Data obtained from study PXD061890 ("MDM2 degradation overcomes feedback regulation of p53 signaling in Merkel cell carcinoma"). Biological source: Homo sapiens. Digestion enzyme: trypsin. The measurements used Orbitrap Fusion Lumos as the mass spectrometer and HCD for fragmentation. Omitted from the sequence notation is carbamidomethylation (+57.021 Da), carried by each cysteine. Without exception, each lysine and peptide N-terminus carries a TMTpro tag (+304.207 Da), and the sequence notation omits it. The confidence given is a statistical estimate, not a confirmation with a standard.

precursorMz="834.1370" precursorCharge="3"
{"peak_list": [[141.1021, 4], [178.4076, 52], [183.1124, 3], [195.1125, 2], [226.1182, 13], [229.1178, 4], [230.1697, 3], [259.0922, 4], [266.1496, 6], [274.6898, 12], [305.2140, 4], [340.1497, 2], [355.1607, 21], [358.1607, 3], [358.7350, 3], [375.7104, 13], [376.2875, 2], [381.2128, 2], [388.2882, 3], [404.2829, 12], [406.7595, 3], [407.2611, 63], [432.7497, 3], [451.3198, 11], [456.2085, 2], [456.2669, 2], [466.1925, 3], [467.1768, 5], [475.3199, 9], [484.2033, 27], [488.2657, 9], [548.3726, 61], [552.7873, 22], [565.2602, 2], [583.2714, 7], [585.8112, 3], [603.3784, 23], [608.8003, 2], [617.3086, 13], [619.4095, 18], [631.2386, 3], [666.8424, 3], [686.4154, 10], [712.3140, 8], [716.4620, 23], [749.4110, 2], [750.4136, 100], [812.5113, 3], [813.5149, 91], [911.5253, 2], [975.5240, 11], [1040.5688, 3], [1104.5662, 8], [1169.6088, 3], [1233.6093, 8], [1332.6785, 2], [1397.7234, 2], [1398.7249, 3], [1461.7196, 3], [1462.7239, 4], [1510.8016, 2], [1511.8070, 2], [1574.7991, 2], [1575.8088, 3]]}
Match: VAQM[Oxidation]PQEEVELLPPAPK
Probability correct: 99%
Mods: oxidation on M4
Calculated mass: 2499.3904 Da
Mass error: -0.5 ppm
Explained intensity: 79%
Backbone bonds with an ion: 15 of 16
Neutral mass: 2499.389 Da
Order not fixed by the main ion series: P5-Q6
Fragment ions:
y1	451.3198
y2	548.3726
y2(2+)	274.6898
y3	619.4095
y4	716.4620
y4(2+)	358.7350
y5	813.5149
y5(2+)	407.2611
b1	404.2829
b2	475.3199
b3	603.3784
b4	750.4136
b6	975.5240
b7	1104.5662
b8	1233.6093
b9	1332.6785
b10	1461.7196
b11	1574.7991
b4-CH4SO	686.4154
b6-CH4SO	911.5253
b7-CH4SO	1040.5688
b8-CH4SO	1169.6088
b10-CH4SO	1397.7234
b11-CH4SO	1510.8016
a1	376.2875
int PP	195.1125
int PQ	226.1182
int EV	229.1178
int EE	259.0922
int PPA	266.1496
int EEV-H2O	340.1497
int PQE	355.1607
int EEV	358.1607
int PQEE	484.2033
int PQEEV	583.2714
int PQEEVE	712.3140
cleaved tag	305.2140
b10-CH4SO M+1	1398.7249
b10 M+1	1462.7239
b11-CH4SO M+1	1511.8070
b11 M+1	1575.8088